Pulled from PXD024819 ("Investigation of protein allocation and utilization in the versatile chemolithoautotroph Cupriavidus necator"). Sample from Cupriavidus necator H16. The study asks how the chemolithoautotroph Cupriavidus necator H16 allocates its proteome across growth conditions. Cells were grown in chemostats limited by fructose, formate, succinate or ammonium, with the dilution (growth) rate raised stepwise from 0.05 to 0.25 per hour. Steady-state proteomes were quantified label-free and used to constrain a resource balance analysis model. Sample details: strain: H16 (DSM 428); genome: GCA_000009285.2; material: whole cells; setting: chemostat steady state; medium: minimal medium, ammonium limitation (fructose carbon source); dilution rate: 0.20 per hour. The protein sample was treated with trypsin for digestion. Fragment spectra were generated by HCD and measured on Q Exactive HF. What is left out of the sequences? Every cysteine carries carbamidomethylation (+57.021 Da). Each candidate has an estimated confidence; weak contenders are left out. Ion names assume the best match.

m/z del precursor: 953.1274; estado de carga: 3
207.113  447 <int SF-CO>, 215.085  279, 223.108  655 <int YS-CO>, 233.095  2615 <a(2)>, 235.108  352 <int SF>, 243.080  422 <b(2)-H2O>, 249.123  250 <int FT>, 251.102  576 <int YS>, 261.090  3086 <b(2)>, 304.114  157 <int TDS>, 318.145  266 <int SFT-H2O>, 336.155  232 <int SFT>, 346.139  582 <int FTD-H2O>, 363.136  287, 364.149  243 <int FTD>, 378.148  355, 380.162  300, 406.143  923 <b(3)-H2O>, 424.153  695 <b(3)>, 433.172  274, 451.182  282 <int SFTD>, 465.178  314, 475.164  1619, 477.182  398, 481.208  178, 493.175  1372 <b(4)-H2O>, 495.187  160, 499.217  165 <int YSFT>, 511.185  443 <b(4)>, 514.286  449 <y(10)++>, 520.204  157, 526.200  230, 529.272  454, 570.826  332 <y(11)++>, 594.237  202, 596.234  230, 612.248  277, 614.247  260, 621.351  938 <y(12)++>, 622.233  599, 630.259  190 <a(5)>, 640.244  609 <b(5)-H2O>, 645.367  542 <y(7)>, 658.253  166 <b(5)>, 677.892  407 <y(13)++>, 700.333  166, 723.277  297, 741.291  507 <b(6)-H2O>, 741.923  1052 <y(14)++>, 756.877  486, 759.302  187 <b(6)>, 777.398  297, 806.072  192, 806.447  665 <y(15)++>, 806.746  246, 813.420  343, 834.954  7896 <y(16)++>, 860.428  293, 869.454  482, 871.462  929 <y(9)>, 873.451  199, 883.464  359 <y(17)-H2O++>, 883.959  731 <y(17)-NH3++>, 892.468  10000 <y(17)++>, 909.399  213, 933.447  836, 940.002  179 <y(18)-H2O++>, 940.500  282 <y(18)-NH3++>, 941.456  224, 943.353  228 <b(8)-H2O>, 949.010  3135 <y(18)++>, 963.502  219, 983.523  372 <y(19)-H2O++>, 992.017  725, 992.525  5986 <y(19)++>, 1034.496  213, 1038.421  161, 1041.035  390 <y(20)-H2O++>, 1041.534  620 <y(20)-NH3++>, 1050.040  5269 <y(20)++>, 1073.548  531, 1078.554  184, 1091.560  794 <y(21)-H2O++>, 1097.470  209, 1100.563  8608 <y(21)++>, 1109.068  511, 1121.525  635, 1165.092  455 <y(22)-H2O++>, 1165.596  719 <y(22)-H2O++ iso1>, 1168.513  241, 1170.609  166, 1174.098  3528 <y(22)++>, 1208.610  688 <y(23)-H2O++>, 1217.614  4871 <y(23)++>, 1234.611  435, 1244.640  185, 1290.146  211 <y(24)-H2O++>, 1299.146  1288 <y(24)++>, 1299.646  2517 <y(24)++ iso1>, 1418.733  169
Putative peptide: EMYSFTDSLN(+0.98)GEQLTLRPEGTAAAVR, 99%
Modified residues: deamidation on N10; Chemical formula: C122H193N33O44S; Error: +0.1 ppm; Explained intensity: 84%; Bonds covered: 17 of 25; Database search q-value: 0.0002; Protein match: Histidine--tRNA ligase (hisS, Q0K963); Species: Cupriavidus necator; Measured neutral mass: 2856.360 Da; Order taken from the database: E1-M2, P18-E19, G20-R26